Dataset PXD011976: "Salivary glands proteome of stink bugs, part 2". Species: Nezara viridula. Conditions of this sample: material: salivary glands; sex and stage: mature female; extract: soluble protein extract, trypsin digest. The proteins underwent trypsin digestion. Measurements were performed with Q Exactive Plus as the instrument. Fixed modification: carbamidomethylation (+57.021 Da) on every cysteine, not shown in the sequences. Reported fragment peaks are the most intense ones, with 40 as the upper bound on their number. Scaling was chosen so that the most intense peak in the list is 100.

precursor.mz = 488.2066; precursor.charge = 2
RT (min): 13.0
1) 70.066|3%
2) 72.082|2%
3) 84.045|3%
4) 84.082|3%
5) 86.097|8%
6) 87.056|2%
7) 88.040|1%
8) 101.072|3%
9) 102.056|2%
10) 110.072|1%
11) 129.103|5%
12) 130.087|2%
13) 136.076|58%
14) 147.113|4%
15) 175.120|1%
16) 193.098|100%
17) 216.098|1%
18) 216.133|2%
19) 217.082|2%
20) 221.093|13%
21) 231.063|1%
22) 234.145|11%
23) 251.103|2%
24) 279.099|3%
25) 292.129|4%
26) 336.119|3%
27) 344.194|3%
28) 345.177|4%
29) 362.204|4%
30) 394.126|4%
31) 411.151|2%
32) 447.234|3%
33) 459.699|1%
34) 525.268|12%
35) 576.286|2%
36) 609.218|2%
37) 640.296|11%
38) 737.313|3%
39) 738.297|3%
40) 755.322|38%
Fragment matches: y1 (147.113), y2 (234.145), y3 (362.204), y4 (525.268), y5 (640.296), y6 (755.322), y7++ (459.699), b2 (221.093), b3 (336.119), y1-H2O (129.103), y1-NH3 (130.087), y2-H2O (216.133), y3-H2O (344.194), y3-NH3 (345.177), y6-H2O (737.313), y6-NH3 (738.297), a2 (193.098), internal QS (216.098), internal DD (231.063), internal YD-CO (251.103), internal YD (279.099), internal YQ (292.129), internal YDD (394.126), immonium Q-NH3 (84.045), immonium K-NH3 (84.082), immonium D (88.040), immonium Q (101.072), immonium Y (136.076)
First choice: GYDDYQSK, 99%
Modifications: none | Formula: C42H58N10O17 | Monoisotopic mass: 974.3981 Da | Error: +0.5 ppm | Matched intensity: 91% | Bond coverage: 7 of 7 | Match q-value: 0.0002 | Source protein: Thioredoxin domain-containing protein 17 (NEZAVI_LOCUS11998, A0A9P0HKY5) | Residues: 10-17 | Protein's organism: Nezara viridula | Measured neutral mass: 974.399 Da | Stretches of unproven order: none